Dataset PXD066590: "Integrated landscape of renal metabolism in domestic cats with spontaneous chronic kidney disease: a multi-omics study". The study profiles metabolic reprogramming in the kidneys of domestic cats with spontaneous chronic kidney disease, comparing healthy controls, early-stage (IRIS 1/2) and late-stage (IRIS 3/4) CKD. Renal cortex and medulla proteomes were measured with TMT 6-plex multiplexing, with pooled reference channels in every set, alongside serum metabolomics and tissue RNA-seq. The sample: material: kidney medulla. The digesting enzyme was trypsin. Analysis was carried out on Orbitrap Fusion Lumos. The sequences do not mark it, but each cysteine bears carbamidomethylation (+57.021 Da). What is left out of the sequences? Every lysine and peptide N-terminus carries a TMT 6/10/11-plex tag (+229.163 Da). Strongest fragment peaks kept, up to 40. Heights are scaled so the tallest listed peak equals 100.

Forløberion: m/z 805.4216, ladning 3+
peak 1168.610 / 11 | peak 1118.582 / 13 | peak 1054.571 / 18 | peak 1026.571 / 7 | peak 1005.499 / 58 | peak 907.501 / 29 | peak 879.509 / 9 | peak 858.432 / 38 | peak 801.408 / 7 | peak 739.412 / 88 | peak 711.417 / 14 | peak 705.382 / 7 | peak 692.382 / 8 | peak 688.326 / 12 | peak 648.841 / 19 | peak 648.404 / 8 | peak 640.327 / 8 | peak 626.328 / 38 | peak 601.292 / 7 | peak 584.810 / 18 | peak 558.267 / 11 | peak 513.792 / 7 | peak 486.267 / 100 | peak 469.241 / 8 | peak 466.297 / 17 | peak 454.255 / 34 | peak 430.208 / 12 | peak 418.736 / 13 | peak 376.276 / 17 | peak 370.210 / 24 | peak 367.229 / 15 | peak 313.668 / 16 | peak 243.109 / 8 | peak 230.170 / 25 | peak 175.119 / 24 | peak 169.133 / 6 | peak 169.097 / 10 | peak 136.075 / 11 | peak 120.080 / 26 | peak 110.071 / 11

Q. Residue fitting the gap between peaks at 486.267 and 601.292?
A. Delta = 115.025; match: aspartate (D) (residue mass 115.027).

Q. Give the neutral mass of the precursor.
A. It comes to 2413.243 Da, via (m/z − 1.00728) × 3.

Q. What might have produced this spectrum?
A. HVCLPAFNQLFGLSDPVDR - 0.99

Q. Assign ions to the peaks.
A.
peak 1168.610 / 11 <b8> | peak 1118.582 / 13 <y10> | peak 1054.571 / 18 <b7> | peak 1026.571 / 7 <a7> | peak 1005.499 / 58 <y9> | peak 907.501 / 29 <b6> | peak 879.509 / 9 <a6> | peak 858.432 / 38 <y8> | peak 801.408 / 7 <y7> | peak 739.412 / 88 <b4> | peak 711.417 / 14 <a4> | peak 705.382 / 7 <b10^2> | peak 692.382 / 8 <unassigned> | peak 688.326 / 12 <y6> | peak 648.841 / 19 <b9^2> | peak 648.404 / 8 <unassigned> | peak 640.327 / 8 <b9-NH3^2> | peak 626.328 / 38 <b3> | peak 601.292 / 7 <y5> | peak 584.810 / 18 <b8^2> | peak 558.267 / 11 <PAFNQ internal> | peak 513.792 / 7 <unassigned> | peak 486.267 / 100 <y4> | peak 469.241 / 8 <y4-NH3> | peak 466.297 / 17 <b2> | peak 454.255 / 34 <b6^2> | peak 430.208 / 12 <PAFN internal> | peak 418.736 / 13 <b5^2> | peak 376.276 / 17 <unassigned> | peak 370.210 / 24 <b4^2> | peak 367.229 / 15 <b1> | peak 313.668 / 16 <b3^2> | peak 243.109 / 8 <NQ internal> | peak 230.170 / 25 <whole tag> | peak 175.119 / 24 <y1> | peak 169.133 / 6 <unassigned> | peak 169.097 / 10 <PA internal> | peak 136.075 / 11 <unassigned> | peak 120.080 / 26 <imm. F> | peak 110.071 / 11 <imm. H>

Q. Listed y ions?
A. y1, y4, y5, y6, y7, y8, y9 and y10.

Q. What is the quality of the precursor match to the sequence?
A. Compared with the calculated m/z (805.4211), the error amounts to +0.6 ppm.

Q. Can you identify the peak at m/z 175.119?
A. What appears at m/z 175.119 is y1, namely the last residue (R), charge 1+.